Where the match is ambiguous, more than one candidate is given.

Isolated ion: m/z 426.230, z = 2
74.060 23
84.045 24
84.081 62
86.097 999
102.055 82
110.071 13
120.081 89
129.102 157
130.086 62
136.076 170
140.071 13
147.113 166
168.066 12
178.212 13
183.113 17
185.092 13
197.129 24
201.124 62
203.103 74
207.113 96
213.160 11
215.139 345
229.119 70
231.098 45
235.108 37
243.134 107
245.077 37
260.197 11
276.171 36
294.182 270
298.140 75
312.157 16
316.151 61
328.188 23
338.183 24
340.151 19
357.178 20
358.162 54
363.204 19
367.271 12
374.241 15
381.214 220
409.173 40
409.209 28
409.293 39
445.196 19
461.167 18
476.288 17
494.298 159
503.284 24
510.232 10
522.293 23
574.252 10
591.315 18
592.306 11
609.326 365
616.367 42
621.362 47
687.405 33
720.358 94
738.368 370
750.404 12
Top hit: IEN[Deamidated]LSFK
How sure: near certain, 99%
Next best: none close
Molecular formula: C39H62N8O13
Calculated monoisotopic mass: 850.4436 Da
Intensity explained: 83%
Cleavages seen: 6 of 6
Measured neutral mass: 850.445 Da
Residues whose order the peaks leave open: none
Fragment annotation:
- 86.097: imm. L/I
- 738.368: y6
- 609.326: y5
- 215.139: a2
- 294.182: y2
- 381.214: y3
- 147.113: y1
- 494.298: y4
- 129.102: y1-H2O
- 243.134: b2
- 207.113: internal SF-CO
- 720.358: y6-H2O
- 120.081: imm. F
- 102.055: imm. E
- 298.140: internal N[Deamidated]LS-H2O
- 229.119: internal N[Deamidated]L
- 201.124: internal LS
- 130.086: y1-NH3
- 84.081: imm. K-NH3
- 316.151: internal N[Deamidated]LS
- 358.162: b3
- 235.108: internal SF
- 245.077: internal EN[Deamidated]
- 276.171: y2-H2O
- 84.045: imm. E-H2O
- 340.151: b3-H2O
- 445.196: internal EN[Deamidated]LS
- 363.204: y3-H2O
- 591.315: y5-H2O
- 476.288: y4-H2O
- 183.113: internal LS-H2O

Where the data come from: The sample derives from Borreliella burgdorferi. Experimental condition: run type: fraction series; strain: B31-5A4; extract: total proteome, high pH reversed-phase fractionation; fraction: fraction 9.